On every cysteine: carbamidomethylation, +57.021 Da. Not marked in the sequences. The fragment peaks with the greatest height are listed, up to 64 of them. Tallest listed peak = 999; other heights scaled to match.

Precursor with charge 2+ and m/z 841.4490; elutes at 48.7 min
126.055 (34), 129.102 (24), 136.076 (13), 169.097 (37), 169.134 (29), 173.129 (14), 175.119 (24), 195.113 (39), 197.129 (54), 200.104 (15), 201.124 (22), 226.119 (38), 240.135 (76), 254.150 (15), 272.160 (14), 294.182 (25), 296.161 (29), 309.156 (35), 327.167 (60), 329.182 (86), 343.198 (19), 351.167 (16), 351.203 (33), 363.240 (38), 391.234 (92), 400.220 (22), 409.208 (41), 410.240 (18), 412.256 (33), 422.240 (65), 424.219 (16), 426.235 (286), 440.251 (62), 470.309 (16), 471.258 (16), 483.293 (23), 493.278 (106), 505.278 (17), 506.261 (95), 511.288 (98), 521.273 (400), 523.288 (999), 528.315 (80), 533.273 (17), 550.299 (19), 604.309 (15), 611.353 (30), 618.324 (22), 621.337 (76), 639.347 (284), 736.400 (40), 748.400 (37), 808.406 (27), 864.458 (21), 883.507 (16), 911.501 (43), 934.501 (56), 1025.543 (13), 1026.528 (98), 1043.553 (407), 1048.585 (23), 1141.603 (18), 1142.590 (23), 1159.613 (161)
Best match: PAASLAQPPTPQPPPVN 99%
Calculated mass: 1680.8835 Da
Protein's organism: Homo sapiens
Fragment ions:
126.055 34 ?
129.102 24 ?
136.076 13 ?
169.097 37 b2
169.134 29 int. PV-CO
173.129 14 int. SL-CO
175.119 24 ?
195.113 39 int. PP
197.129 54 int. PV
200.104 15 int. AQ
201.124 22 int. SL
226.119 38 int. QP
240.135 76 b3
254.150 15 int. ASL-H2O
272.160 14 int. ASL
294.182 25 int. PPV
296.161 29 int. PPT
309.156 35 b4-H2O
327.167 60 b4
329.182 86 y3
343.198 19 int. AASL
351.167 16 ?
351.203 33 ?
363.240 38 ?
391.234 92 int. PPPV
400.220 22 int. SLAQ
409.208 41 y4-NH3
410.240 18 int. LAQP
412.256 33 a5
422.240 65 b5-H2O
424.219 16 int. QPPT
426.235 286 y4
440.251 62 b5
470.309 16 ?
471.258 16 ?
483.293 23 a6
493.278 106 b6-H2O
505.278 17 ?
506.261 95 y5-NH3
511.288 98 b6
521.273 400 int. PPTPQ
523.288 999 y5
528.315 80 ?
533.273 17 ?
550.299 19 ?
604.309 15 ?
611.353 30 a7
618.324 22 int. PPTPQP
621.337 76 b7-H2O
639.347 284 b7
736.400 40 b8
748.400 37 y7
808.406 27 ?
864.458 21 ?
883.507 16 ?
911.501 43 ?
934.501 56 b10
1025.543 13 y10-H2O
1026.528 98 y10-NH3
1043.553 407 y10
1048.585 23 ?
1141.603 18 b12-H2O
1142.590 23 b12-NH3
1159.613 161 b12

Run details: The sample material stems from Homo sapiens. Experimental condition: material: bladder tissue; method: LC-MS/MS, Q Exactive HF. The fragments were produced by HCD.